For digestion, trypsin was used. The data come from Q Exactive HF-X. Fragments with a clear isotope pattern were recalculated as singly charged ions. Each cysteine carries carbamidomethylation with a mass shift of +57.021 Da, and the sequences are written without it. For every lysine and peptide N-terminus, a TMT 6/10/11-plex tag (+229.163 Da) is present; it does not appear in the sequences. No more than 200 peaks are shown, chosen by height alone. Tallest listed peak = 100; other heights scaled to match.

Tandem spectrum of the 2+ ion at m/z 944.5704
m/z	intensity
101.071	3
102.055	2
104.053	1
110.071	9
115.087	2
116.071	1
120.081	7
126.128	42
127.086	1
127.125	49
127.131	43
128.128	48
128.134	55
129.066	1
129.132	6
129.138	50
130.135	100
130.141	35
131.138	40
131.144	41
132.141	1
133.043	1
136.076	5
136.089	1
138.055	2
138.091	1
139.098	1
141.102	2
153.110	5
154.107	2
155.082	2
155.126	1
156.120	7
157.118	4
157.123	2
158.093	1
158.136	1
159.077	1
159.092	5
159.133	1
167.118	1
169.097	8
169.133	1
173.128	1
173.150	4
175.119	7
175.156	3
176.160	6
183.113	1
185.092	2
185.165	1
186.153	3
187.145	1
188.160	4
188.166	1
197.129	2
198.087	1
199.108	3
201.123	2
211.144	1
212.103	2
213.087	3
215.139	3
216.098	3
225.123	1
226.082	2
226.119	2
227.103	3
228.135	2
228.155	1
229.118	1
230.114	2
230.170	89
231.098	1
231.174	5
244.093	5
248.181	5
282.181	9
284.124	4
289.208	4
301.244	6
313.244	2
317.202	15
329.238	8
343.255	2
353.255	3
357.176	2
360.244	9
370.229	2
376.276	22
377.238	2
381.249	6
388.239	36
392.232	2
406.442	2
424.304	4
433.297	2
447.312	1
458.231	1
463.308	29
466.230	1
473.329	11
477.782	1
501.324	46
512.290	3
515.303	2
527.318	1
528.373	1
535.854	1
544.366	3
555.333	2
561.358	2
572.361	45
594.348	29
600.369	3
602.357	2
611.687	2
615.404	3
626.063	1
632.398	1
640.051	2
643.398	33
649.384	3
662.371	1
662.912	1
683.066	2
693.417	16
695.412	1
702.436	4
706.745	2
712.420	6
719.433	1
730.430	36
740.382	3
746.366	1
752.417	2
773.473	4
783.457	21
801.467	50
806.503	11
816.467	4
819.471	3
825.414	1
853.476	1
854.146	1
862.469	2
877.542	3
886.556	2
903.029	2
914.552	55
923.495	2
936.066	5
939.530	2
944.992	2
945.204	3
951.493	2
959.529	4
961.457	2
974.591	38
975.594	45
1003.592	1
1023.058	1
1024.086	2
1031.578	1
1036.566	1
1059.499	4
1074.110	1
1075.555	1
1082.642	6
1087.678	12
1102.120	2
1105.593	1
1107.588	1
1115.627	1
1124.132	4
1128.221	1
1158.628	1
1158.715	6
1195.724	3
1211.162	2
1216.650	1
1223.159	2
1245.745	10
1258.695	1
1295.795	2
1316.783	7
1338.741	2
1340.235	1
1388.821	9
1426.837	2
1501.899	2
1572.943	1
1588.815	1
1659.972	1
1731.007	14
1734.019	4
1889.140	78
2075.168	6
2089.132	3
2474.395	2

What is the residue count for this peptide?
Length: 15 residues.

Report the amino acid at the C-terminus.
It is lysine (K).

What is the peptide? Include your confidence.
{"SALAASALPALVMSK": 0.99}

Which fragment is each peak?
376.276 (y1); 463.308 (y2); 594.348 (y3); 693.417 (y4); 806.503 (y5); 877.542 (y6); 974.591 (y7); 1087.678 (y8); 1158.715 (y9); 1245.745 (y10); 1316.783 (y11); 317.202 (b1); 388.239 (b2); 501.324 (b3); 572.361 (b4); 643.398 (b5); 730.430 (b6); 801.467 (b7); 914.552 (b8); 1082.642 (b10); 1195.724 (b11); 370.229 (b2-H2O); 712.420 (b6-H2O); 783.457 (b7-H2O); 289.208 (a1); 360.244 (a2); 473.329 (a3); 544.366 (a4); 615.404 (a5); 702.436 (a6); 773.473 (a7); 886.556 (a8); 936.066 (precursor-NH3++); 141.102 (internal-PA-CO); 159.077 (internal-AS); 169.097 (internal-PA); 211.144 (internal-LP); 212.103 (internal-AAS-H2O); 230.114 (internal-AAS); 282.181 (internal-ALP); 381.249 (internal-PALV); 512.290 (internal-PALVM); 104.053 (immonium M); 230.170 (whole tag); 126.128 (reporter); 127.125 (reporter); 127.131 (reporter); 128.128 (reporter); 128.134 (reporter); 129.132 (reporter); 129.138 (reporter); 130.135 (reporter); 130.141 (reporter); 131.138 (reporter); 131.144 (reporter); 132.141 (reporter iso1); 231.174 (whole tag iso1); 975.594 (y7 iso1)

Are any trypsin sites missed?
No missed cleavages.

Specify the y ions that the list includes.
y1, y2, y3, y4, y5, y6, y7, y8, y9, y10 and y11.

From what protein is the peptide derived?
Large ribosomal subunit protein uL4 (RPL4, P36578), residues 126 to 140.